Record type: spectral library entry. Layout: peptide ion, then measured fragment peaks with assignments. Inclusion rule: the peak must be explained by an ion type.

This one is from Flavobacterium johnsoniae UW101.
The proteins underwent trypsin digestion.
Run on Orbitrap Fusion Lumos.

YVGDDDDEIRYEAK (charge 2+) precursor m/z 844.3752
(147.113, 8) = y_1
(200.139, 3) = y_2-H2O
(218.150, 18) = y_2
(235.144, 100) = a_2
(263.139, 19) = b_2
(320.161, 3) = b_3
(510.256, 5) = y_4
(627.286, 6) = y_10 2+
(666.357, 9) = y_5
(704.304, 2) = y_12-H2O 2+
(713.310, 20) = y_12 2+
(762.844, 13) = y_13 2+
(779.440, 12) = y_6
(835.368, 2) = parent-H2O 2+
(890.471, 3) = y_7-H2O
(908.483, 15) = y_7
(1006.489, 2) = y_8-NH3
(1023.508, 17) = y_8
(1120.526, 2) = y_9-H2O
(1138.534, 17) = y_9
(1178.493, 5) = b_10
(1253.562, 20) = y_10
(1368.587, 9) = y_11
(1407.598, 10) = y_12-H2O
(1425.609, 85) = y_12
(1442.595, 5) = a_12
(1470.597, 10) = b_12
(1524.667, 5) = y_13
(1541.637, 4) = b_13
Reliability: 99%